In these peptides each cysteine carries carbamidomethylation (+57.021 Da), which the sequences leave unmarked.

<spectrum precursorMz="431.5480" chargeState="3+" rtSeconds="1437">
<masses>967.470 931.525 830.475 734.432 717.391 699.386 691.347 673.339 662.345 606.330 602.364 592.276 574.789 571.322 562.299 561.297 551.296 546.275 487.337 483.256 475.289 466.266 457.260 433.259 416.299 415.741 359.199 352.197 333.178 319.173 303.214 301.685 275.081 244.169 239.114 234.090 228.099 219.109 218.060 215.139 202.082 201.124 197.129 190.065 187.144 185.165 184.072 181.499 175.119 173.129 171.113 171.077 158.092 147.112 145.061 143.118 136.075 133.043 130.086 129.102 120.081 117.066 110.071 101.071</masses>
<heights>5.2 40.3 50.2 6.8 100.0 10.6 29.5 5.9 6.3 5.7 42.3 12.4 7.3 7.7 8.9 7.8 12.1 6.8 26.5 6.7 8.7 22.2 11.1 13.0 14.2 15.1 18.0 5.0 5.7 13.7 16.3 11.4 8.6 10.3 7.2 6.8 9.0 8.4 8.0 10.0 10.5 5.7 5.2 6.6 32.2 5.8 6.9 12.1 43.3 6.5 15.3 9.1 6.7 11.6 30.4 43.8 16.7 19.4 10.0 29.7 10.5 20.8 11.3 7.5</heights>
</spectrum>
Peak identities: a2 = 117.07; C(cam) immonium = 133.04; b2 = 145.06; y1-NH3 = 158.09; y1 = 175.12; b3-H2O = 184.07; int. TL-CO = 187.14; int. GC-CO = 190.07; int. TL-H2O = 197.13; b3 = 202.08; int. TL = 215.14; int. GC = 218.06; y4++ = 244.17; int. GGC = 275.08; y5++ = 301.69; y2 = 303.21; y6++ = 359.20; y7++ = 415.74; y3 = 416.30; y8-H2O++ = 457.26; y8++ = 466.27; y4 = 487.34; y9++ = 546.28; y10++ = 574.79; y5 = 602.36; y6-H2O = 699.39; y6 = 717.39; y7 = 830.48; y8 = 931.53
Best match: SGGCTLDDAIKR
Confidence in the match: firm, 99%
Mods: only the fixed ones
Elemental formula: C51H89N17O20S
From protein: Signal recognition particle subunit SRP72 (TGME49_275802, S8GJ89)
Location: 328-339
Observed mass: 1291.622 Da
Order not fixed by the main ion series: S1-G2

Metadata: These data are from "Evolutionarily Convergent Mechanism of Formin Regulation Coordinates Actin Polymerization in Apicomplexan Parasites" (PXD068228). The sample under study is from Toxoplasma gondii ME49. Sample conditions: strain: ME49; extract: in-gel tryptic digest. Proteolysis: trypsin. Recorded on Orbitrap Eclipse.